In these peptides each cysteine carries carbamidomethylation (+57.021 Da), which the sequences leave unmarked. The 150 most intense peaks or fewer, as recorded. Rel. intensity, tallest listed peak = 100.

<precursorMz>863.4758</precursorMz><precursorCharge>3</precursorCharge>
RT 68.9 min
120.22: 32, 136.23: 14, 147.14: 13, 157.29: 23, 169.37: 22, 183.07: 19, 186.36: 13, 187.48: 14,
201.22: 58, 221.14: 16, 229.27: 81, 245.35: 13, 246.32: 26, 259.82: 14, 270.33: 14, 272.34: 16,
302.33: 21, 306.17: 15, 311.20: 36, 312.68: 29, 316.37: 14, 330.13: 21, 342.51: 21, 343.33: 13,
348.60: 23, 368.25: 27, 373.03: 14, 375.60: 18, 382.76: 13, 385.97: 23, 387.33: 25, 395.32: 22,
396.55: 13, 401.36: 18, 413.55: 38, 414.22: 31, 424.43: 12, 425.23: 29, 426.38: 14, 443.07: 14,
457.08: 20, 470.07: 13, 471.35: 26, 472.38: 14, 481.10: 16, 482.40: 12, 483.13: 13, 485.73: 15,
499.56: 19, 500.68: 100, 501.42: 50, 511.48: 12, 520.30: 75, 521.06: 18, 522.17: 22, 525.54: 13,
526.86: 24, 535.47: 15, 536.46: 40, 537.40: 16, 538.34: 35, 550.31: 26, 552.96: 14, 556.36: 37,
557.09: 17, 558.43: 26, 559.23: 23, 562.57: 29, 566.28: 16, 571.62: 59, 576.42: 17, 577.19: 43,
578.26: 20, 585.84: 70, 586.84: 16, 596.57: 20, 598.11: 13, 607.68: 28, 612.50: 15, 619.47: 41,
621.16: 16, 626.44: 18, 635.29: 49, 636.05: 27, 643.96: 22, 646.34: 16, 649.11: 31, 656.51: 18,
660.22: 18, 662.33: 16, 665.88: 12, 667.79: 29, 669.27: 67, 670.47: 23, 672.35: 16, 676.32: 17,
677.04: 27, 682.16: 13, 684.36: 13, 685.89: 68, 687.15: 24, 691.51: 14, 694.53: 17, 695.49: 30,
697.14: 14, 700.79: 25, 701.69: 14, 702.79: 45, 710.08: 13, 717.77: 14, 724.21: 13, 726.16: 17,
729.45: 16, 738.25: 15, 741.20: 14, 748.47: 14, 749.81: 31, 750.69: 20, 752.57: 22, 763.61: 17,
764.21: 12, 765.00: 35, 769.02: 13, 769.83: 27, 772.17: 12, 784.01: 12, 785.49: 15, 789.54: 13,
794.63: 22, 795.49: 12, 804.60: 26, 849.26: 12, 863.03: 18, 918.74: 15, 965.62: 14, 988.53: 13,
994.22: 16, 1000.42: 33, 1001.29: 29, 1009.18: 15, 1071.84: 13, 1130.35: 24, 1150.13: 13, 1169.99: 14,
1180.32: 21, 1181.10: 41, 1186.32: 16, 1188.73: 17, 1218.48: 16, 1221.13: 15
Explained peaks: y(1) (147.14); y(2) (246.32); y(5) (577.19); y(7) (804.60); y(9) (1000.42); y(13) 2+ (710.08); y(22) 2+ (1180.32); b(2) (229.27); b(3) (330.13); b(4) (387.33); b(12) 2+ (635.29); b(15) 2+ (794.63); b(23) 2+ (1221.13); a(2) (201.22); immonium F (120.22); y(5) isotope (578.26)
Assignment: VETGILRPGM[+15.9949]VVTFAPVNITTEVK selected as M+1
Certainty: 40%
Lower-ranked matches: VETGILR[+0.9840]PGM[+15.9949]VVTFAPVNITTEVK 20%
A deamidated peptide is hard to tell from a heavier isotope of the unmodified one.
Neutral mass: 2587.406 Da (M+1 peak)

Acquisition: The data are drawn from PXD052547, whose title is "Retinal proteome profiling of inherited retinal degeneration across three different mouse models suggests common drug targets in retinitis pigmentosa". Species of origin: Mus musculus. Sample conditions: material: retina; genotype: RhoP23H/WT heterozygous; health: retinitis pigmentosa model (autosomal dominant). Protein cleavage by trypsin. MS2 spectra: HCD, acquired on Orbitrap Fusion Lumos. Fragment tolerance: 0.5 m/z.